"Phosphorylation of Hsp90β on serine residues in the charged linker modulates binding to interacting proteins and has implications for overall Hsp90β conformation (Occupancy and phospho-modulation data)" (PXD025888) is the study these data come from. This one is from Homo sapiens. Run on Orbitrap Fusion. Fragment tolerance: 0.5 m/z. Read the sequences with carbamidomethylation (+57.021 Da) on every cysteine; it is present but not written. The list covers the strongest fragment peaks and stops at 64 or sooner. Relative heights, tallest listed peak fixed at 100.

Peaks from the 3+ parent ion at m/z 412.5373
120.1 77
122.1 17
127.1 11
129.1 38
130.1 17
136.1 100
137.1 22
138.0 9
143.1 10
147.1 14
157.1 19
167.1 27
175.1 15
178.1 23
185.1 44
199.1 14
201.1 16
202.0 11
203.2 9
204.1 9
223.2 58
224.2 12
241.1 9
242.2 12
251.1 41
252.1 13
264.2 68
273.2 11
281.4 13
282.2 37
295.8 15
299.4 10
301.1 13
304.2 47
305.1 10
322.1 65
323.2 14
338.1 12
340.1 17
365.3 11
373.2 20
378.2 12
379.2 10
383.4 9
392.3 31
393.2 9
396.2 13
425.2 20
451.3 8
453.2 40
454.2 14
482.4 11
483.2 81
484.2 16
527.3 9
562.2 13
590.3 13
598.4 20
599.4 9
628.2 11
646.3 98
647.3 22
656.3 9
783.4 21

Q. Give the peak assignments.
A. 185.1: y1 | 282.2: y2 | 396.2: y3 | 483.2: y4 | 242.2: y4 2+ | 646.3: y5 | 783.4: y6 | 392.3: y6 2+ | 251.1: b2 | 322.1: b3 | 453.2: b4 | 590.3: b5 | 295.8: b5 2+ | 167.1: y1-H2O | 264.2: y2-H2O | 378.2: y3-H2O | 304.2: b3-H2O | 223.2: a2 | 425.2: a4 | 136.1: imm. Y | 454.2: b4 iso1 | 484.2: y4 iso1 | 647.3: y5 iso1

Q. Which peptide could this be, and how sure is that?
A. HIAMHYSNPR[+10.0083] [confident]

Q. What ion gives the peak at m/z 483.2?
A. Identity of m/z 483.2: y4 - the last 4 residues (SNPR), charge 1+.

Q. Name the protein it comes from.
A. RNA-binding protein 5 (RBM5, P52756), residues 170 to 179.

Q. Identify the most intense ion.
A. That peak, m/z 136.1, is imm. Y: the immonium ion of tyrosine.